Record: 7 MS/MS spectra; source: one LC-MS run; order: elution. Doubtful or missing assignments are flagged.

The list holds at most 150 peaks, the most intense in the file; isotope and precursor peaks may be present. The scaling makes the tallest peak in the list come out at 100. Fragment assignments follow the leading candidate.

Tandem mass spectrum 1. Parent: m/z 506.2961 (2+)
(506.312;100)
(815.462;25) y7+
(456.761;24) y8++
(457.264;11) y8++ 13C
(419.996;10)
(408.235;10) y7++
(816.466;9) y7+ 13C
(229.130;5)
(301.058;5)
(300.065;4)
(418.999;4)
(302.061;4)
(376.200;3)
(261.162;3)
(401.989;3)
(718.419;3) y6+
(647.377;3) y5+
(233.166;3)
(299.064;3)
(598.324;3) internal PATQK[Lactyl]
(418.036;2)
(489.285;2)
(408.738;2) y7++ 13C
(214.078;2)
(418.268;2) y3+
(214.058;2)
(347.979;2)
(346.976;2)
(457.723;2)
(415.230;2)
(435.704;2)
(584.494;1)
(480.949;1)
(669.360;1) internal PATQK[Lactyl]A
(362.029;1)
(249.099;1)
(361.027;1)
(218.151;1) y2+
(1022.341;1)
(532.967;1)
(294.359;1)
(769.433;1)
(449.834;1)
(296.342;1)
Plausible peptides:
1. VPPATQK[Lactyl]AK 0.90
PTMs: lactylation on K7 | Order not shown by the fragments: T5-Q6, A8-K9

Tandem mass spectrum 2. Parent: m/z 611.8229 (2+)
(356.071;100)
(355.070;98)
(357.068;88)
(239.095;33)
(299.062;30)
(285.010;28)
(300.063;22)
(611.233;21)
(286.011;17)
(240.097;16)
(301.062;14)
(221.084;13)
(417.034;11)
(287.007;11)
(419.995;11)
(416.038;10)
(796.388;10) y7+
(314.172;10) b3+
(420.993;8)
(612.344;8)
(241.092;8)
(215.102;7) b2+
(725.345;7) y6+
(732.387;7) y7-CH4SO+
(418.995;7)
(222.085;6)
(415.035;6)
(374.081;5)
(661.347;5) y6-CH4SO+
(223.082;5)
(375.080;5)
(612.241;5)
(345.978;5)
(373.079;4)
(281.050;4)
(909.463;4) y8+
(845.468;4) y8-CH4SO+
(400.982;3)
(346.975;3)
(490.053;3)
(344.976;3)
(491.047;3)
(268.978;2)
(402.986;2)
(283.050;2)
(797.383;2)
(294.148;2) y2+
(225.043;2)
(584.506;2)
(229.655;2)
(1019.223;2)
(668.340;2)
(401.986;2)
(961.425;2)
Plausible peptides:
1. VDVIAGSSK[Lactyl]M[Oxidation]K 0.35

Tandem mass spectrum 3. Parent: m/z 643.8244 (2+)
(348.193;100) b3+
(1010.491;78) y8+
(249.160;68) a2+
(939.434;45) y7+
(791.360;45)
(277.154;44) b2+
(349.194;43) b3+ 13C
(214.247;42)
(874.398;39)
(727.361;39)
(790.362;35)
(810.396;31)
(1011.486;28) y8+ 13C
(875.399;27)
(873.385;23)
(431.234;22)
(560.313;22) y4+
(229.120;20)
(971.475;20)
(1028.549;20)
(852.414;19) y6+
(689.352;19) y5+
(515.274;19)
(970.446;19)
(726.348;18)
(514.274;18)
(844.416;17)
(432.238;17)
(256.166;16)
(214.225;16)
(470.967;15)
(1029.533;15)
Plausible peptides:
1. LYASYEK[Lactyl]QGR 0.70

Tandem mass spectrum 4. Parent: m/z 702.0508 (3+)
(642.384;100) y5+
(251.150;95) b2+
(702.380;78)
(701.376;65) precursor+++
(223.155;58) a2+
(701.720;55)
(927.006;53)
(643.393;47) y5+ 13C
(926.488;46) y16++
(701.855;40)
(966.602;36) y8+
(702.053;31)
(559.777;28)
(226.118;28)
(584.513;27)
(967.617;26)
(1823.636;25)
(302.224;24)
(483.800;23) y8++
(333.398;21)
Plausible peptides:
1. HLLDDNGQDKPVKPPTK[Lactyl]K at M+2 0.40

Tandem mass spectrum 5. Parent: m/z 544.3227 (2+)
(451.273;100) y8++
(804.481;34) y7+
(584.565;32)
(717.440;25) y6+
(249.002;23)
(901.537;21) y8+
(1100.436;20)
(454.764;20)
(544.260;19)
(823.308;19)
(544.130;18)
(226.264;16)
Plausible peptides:
1. SVPSAK[Lactyl]VSLK 0.30
2. SVPSAKVSLK[Lactyl] 0.05
The peaks do not settle the modification site.

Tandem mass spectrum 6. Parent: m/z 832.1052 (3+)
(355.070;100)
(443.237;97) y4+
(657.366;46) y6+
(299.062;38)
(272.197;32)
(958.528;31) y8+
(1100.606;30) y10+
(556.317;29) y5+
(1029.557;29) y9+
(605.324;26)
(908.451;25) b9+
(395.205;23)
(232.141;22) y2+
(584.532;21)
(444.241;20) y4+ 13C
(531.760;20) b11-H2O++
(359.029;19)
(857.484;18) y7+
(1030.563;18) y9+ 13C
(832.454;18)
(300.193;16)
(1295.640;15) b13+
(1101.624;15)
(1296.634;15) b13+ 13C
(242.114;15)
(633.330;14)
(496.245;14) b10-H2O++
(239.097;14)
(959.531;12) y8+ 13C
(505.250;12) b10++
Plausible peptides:
1. AALAHSEEVTASQVAATK[Lactyl]TLPNGR 0.40

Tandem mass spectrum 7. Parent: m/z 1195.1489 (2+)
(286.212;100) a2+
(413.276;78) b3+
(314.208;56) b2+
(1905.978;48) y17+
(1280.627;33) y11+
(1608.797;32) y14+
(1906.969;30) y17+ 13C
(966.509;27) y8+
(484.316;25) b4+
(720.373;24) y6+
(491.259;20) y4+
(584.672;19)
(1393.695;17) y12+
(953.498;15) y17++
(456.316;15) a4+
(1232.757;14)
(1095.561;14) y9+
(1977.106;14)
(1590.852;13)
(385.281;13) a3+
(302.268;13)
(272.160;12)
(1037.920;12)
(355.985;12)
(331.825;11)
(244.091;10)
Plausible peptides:
1. K[Lactyl]IVAPTVSQINAEFVTQLAC[Carbamidomethyl]K 0.90
PTMs: lactylation on K1 and carbamidomethylation on C20 | Species: Homo sapiens | Order not shown by the fragments: K1-I2, P5-V7, S8-Q9, N11-A12, F14-V15, T16-Q17, L18-K21

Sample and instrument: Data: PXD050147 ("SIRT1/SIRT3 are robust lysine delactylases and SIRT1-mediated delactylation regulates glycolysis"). The biological source of the sample is Homo sapiens. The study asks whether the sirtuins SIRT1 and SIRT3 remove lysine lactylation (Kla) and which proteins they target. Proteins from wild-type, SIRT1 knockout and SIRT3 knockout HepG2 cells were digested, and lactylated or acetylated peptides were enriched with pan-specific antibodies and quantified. Experimental condition: strain: HepG2; material: cells; health: hepatoblastoma; genotype: SIRT1 knockout; extract: lysine lactylation peptide enrichment (pan anti-Kla). Proteins were subjected to digestion with trypsin. Instrument: Q Exactive HF, HCD.